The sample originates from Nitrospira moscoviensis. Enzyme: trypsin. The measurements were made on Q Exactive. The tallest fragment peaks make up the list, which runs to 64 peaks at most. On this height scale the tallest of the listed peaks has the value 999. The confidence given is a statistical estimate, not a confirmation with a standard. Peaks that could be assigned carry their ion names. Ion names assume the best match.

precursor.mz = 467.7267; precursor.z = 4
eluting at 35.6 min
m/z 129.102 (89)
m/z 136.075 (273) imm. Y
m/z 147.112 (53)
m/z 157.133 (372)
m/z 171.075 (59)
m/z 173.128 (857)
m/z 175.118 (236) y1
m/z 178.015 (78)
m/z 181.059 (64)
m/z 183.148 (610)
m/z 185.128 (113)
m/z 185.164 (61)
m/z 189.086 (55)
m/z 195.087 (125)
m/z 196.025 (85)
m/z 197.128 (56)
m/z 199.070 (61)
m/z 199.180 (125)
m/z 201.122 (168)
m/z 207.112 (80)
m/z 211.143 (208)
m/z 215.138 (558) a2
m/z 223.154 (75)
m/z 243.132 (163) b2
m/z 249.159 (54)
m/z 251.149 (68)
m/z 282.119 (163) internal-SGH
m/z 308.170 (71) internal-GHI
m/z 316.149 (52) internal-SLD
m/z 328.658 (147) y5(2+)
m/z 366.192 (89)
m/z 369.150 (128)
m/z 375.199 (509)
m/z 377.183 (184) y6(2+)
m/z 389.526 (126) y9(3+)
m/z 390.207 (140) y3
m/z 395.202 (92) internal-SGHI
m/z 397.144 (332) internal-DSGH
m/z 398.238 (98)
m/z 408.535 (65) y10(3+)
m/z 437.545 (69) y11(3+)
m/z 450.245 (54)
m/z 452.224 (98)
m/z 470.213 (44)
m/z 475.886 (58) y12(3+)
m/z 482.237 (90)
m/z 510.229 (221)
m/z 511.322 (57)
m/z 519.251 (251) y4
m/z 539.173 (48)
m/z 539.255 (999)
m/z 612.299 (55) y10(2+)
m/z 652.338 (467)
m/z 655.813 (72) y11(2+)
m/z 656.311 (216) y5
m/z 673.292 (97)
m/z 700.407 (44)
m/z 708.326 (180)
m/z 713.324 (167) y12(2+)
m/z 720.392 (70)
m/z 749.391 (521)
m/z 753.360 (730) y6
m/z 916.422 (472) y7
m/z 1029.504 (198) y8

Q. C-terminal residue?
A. R, arginine.

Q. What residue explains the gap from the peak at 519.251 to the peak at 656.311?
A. The observed gap, 137.060, agrees with the residue mass of histidine (H), 137.059.

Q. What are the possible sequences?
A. LESLDSGHIYPHENTR [near certain]

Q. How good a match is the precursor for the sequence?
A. Using the theoretical m/z of 467.7288, one obtains an error of -4.5 ppm.

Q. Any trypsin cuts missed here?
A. Missed sites: 0.

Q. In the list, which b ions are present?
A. b2.